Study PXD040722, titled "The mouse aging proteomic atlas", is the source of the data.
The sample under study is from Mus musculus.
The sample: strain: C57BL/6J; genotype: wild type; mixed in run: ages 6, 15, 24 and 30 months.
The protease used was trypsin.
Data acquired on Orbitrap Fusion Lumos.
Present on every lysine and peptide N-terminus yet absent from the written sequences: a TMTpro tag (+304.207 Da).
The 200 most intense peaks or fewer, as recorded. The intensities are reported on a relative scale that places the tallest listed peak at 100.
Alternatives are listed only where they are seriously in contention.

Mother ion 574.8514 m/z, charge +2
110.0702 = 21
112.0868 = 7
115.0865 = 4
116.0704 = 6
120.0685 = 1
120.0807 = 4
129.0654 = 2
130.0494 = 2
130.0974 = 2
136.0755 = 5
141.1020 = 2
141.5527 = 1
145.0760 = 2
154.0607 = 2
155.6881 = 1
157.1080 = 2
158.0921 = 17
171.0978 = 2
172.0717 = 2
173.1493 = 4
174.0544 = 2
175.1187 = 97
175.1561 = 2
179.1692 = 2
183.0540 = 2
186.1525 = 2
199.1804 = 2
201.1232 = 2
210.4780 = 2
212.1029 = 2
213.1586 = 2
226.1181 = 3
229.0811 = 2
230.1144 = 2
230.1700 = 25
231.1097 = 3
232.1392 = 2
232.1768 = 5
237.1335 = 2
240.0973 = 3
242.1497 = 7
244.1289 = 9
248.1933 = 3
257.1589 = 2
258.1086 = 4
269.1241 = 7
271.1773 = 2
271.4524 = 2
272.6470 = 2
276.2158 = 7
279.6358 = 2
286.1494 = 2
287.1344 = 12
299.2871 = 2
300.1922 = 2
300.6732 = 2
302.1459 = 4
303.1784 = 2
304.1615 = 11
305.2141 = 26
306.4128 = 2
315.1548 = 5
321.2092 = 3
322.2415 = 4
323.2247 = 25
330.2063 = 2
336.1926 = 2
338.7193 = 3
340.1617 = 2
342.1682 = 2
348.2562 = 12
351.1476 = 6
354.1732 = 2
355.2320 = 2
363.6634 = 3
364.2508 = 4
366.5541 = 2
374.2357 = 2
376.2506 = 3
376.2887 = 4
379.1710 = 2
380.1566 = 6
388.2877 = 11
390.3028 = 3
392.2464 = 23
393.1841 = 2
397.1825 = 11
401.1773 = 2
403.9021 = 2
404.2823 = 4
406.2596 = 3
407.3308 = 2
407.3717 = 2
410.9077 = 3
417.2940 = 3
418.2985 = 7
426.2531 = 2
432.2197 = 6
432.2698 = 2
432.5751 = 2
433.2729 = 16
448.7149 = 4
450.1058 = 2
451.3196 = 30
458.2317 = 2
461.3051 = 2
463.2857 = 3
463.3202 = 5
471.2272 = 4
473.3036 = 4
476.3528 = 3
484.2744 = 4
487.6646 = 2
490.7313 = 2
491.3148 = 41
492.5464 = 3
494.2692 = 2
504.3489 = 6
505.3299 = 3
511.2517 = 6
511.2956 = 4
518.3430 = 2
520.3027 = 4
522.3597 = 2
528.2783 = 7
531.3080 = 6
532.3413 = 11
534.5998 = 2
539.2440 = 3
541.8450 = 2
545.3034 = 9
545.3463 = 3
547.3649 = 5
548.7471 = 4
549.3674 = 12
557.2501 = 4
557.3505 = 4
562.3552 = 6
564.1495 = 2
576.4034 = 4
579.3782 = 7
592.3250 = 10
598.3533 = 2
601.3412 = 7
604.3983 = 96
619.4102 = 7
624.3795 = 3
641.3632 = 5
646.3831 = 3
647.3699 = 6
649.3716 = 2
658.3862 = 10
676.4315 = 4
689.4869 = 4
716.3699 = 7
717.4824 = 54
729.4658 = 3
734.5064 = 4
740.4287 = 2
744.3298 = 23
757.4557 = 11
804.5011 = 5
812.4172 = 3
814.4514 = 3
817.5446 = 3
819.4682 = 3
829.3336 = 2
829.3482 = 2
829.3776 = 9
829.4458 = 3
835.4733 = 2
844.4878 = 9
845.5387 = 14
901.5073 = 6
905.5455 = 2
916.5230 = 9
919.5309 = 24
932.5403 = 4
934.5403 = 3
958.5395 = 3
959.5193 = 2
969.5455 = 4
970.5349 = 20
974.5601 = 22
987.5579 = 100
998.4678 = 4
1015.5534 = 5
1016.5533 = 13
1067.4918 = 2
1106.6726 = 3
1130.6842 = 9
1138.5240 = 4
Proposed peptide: SVLLQER
Assignment confidence: very high
Other contenders: none
PTMs: only the fixed ones | Chemical formula: C44[13C]7H90N12[15N]2O15 | Cleavages seen: 6 of 6 | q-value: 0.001 | Protein's organism: Mus musculus | Stretches of unproven order: none
Fragment annotation: 112.0868 [immonium R-17], 157.1080 [y1-18], 158.0921 [y1-17], 175.1187 [y1], 286.1494 [y2-18], 287.1344 [y2-17], 304.1615 [y2], 305.2141 [intact tag], 355.2320 [internal-LLQ], 364.2508 [a1], 392.2464 [b1], 432.2197 [y3], 463.3202 [a2], 473.3036 [b2-18], 484.2744 [internal-LLQE], 491.3148 [b2], 528.2783 [y4-17], 545.3034 [y4], 604.3983 [b3], 641.3632 [y5-17], 658.3862 [y5], 689.4869 [a4], 717.4824 [b4], 740.4287 [y6-17], 757.4557 [y6], 817.5446 [a5], 845.5387 [b5]